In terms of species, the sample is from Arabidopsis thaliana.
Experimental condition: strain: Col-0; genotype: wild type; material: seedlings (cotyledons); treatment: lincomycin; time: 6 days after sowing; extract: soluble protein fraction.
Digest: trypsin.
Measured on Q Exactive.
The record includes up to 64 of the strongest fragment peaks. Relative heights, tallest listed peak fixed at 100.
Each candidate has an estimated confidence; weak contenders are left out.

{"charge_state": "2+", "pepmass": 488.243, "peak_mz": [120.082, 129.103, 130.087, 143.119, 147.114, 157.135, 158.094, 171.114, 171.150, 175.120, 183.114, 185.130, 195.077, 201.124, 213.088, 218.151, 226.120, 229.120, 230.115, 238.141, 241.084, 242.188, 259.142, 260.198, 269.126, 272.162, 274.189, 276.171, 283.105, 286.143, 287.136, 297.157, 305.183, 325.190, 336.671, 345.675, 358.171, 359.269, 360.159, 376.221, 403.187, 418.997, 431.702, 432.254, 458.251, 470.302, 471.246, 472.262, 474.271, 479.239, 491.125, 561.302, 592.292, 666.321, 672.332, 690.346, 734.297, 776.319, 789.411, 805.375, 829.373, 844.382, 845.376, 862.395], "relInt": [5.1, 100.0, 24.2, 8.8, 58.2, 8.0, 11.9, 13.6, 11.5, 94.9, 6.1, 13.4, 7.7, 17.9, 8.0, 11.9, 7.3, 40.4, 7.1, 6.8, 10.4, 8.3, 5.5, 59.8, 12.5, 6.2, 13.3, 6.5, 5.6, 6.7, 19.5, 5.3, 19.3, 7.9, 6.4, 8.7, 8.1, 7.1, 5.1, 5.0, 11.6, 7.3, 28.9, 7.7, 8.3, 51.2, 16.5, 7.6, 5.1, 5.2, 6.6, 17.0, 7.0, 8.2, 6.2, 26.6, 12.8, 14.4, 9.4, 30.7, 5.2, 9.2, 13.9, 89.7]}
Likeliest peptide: LGDEEREK
Confidence: weak, 50%
Alternative assignments: IGDEEREK (weak, 50%)
The I/L forms fit the peaks equally well.
Observed mass: 974.471 Da
Peak annotations for the leading candidate:
129.10: y_1-H2O
130.09: y_1-NH3
143.12: a_2
147.11: y_1
171.11: b_2
286.14: b_3
336.67: y_5-H2O 2+
345.68: y_5 2+
403.19: y_6 2+
431.70: y_7 2+
432.25: y_3
479.24: precursor-H2O 2+
561.30: y_4
672.33: y_5-H2O
690.35: y_5
805.38: y_6
829.37: b_7
844.38: y_7-H2O
845.38: y_7-NH3
862.40: y_7